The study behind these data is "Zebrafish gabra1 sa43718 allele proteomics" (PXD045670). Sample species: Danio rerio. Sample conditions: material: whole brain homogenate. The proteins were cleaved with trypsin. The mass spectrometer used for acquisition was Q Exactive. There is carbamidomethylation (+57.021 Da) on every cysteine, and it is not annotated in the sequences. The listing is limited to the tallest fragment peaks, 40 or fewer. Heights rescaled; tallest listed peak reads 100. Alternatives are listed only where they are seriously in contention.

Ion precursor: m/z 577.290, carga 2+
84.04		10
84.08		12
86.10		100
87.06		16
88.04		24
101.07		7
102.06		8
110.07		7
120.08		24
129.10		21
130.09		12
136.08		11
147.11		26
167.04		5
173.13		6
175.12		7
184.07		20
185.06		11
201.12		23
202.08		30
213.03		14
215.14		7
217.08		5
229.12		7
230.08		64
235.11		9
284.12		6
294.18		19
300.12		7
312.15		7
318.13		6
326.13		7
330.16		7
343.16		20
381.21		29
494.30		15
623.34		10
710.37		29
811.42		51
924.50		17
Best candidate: NDLTSELSFK (confident, 99%)
Monoisotopic mass: 1152.5663 Da
Matched intensity: 86%
Backbone bonds with an ion: 8 of 9
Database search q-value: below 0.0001
From protein: Apolipoprotein Bb, tandem duplicate 1 isoform X1 (apobb.1, A0A8M2B7H0)
Measured neutral mass: 1152.565 Da
Explained peaks: 84.04 (immonium E-H2O), 84.08 (immonium K-NH3), 86.10 (immonium L/I), 87.06 (a1), 88.04 (immonium D), 102.06 (immonium E), 120.08 (immonium F), 129.10 (y1-H2O), 130.09 (y1-NH3), 147.11 (y1), 173.13 (internal-LS-CO), 201.12 (internal-LS), 202.08 (a2), 215.14 (internal-LT), 217.08 (internal-SE), 229.12 (internal-DL), 230.08 (b2), 235.11 (internal-SF), 294.18 (y2), 300.12 (internal-TSE-H2O), 318.13 (internal-TSE), 326.13 (b3-NH3), 343.16 (b3), 381.21 (y3), 494.30 (y4), 623.34 (y5), 710.37 (y6), 811.42 (y7), 924.50 (y8)